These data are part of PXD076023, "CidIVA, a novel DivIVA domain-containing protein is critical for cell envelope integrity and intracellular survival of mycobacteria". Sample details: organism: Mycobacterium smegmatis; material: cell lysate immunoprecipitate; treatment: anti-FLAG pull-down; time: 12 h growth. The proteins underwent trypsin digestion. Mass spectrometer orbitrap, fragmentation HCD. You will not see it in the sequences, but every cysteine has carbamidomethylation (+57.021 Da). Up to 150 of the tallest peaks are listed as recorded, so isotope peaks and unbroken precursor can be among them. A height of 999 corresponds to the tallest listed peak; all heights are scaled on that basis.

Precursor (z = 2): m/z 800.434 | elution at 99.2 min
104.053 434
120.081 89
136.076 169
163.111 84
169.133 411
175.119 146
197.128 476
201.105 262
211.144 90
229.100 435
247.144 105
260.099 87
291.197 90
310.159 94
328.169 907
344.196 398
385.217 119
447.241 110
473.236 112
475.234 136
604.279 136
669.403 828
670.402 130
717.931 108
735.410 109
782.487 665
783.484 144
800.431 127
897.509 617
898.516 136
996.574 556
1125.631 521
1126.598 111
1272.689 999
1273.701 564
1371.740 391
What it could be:
1. MPVFEVDLPVNIAR - 0.99
Mods: none
Chemical formula: C73H118N18O20S
Monoisotopic mass: 1598.8490 Da
Explained intensity: 88%
Backbone bonds with an ion: 8 of 13
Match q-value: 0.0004
Neutral mass: 1598.853 Da
Order not shown by the fragments: M1-P2, P9-A13
Fragment annotation: 175.119 [y1+]; 669.403 [y6+]; 782.487 [y7+]; 897.509 [y8+]; 996.574 [y9+]; 1125.631 [y10+]; 1272.689 [y11+]; 229.100 [b2+]; 328.169 [b3+]; 475.234 [b4+]; 604.279 [b5+]; 310.159 [b3-H2O+]; 201.105 [a2+]; 447.241 [a4+]; 800.431 [p++]; 169.133 [internal-PV-CO]; 197.128 [internal-PV]; 211.144 [internal-LP]; 247.144 [internal-VF]; 344.196 [internal-PVF]; 473.236 [internal-PVFE]; 104.053 [M immonium]; 120.081 [F immonium]; 670.402 [y6+ M+1]; 783.484 [y7+ M+1]; 898.516 [y8+ M+1]; 1273.701 [y11+ M+1]